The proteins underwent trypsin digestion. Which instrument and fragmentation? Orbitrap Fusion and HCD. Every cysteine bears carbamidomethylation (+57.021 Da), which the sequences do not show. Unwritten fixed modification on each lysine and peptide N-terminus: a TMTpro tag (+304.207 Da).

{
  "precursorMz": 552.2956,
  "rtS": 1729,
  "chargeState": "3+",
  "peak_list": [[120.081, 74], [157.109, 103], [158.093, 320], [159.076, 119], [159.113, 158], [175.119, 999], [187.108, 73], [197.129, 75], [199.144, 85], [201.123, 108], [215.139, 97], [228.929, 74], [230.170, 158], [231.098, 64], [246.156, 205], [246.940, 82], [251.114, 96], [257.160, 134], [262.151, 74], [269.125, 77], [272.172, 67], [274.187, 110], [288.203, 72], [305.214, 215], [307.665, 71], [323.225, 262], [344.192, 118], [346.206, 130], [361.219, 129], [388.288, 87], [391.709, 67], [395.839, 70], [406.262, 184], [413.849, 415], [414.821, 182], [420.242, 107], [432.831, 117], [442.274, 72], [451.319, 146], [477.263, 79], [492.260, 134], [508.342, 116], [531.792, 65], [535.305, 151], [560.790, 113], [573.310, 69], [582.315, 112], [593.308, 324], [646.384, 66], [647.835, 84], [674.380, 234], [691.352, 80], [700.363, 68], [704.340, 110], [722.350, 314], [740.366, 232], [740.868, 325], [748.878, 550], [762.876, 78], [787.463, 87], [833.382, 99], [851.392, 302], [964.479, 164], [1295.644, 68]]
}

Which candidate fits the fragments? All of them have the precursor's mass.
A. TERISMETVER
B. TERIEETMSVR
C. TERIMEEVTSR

Answer: B
Matched b and y ions per candidate: 7 for A, 16 for B and 8 for C.

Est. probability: 99%
Ion assignments: {"y1": 175.12, "y5": 593.31, "y1-NH3": 158.09, "y6": 722.35, "y7": 851.39, "b3-NH3": 674.38, "intact tag": 305.21, "b1": 406.26, "y8": 964.48, "internal SV-CO": 159.11, "b2": 535.31, "y2-NH3": 257.16, "y4": 492.26, "b3^2+": 346.21, "y3": 361.22, "y3-NH3": 344.19, "y9^2+": 560.79, "b7^2+": 582.32, "y6-H2O": 704.34, "y2": 274.19, "y1-H2O": 157.11, "y7-H2O": 833.38, "b4-NH3": 787.46, "b8^2+": 647.84, "b9^2+": 691.35, "internal SV": 187.11, "b7-H2O^2+": 573.31, "b6^2+": 531.79, "internal ET": 231.10}